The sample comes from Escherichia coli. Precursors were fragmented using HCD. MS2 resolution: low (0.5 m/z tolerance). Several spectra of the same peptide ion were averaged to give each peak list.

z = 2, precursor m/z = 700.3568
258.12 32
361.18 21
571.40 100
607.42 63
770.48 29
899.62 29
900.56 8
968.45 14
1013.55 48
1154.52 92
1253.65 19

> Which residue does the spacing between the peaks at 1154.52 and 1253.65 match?
The residue matching the gap of 99.13 is valine (V), residue mass 99.07.

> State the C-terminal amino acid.
K (lysine).

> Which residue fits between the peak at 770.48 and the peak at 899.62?
The step is 129.14; glutamate (E) has residue mass 129.04 and matches it.

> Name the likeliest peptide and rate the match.
  GEAENEAKPIDVK | 99%

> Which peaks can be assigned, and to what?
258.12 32 b3
361.18 21 y3
571.40 100 y5
607.42 63 y11++
770.48 29 y7
899.62 29 y8
900.56 8 y8 iso1
968.45 14 none
1013.55 48 y9
1154.52 92 b11
1253.65 19 b12